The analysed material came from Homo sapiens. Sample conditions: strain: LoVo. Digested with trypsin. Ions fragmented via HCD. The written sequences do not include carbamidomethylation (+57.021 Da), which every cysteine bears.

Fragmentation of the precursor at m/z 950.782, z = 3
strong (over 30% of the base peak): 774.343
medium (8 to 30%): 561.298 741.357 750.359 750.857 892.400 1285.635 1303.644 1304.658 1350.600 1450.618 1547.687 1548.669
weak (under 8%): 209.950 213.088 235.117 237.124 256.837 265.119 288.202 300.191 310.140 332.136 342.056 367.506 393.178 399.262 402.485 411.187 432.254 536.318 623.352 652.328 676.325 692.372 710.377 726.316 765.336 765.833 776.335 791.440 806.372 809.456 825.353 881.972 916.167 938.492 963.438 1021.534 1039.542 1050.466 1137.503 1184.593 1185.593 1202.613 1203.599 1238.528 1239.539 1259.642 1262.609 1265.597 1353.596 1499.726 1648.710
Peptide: SVLVHSSVETYTPPDTSSASEDEGSLR
Confidence: confident
PTMs: none | Calculated monoisotopic mass: 2849.3203 Da | Bond coverage: 21 of 26 | Organism: Homo sapiens | Residues whose order the peaks leave open: S1-L3, S20-E21, G24-S25, L26-R27
Assigned peaks: int PD = 213.088 | int TY-CO = 237.124 | int TY = 265.119 | y2 = 288.202 | b3 = 300.191 | int PPD = 310.140 | b4 = 399.262 | int TPPD = 411.187 | y4 = 432.254 | b5 = 536.318 | y5 = 561.298 | b6 = 623.352 | b12++ = 652.328 | y6 = 676.325 | b7-H2O = 692.372 | b7 = 710.377 | y15-H2O++ = 765.336 | y15-NH3++ = 765.833 | y15++ = 774.343 | b8-H2O = 791.440 | b8 = 809.456 | y8 = 892.400 | b9 = 938.492 | y9 = 963.438 | b10-H2O = 1021.534 | b10 = 1039.542 | y10 = 1050.466 | y11 = 1137.503 | b11-H2O = 1184.593 | b11-H2O iso1 = 1185.593 | b11 = 1202.613 | y12 = 1238.528 | y12 iso1 = 1239.539 | b12-H2O = 1285.635 | b12 = 1303.644 | b12 iso1 = 1304.658 | y13 = 1353.596 | y14 = 1450.618 | y15 = 1547.687 | y16 = 1648.710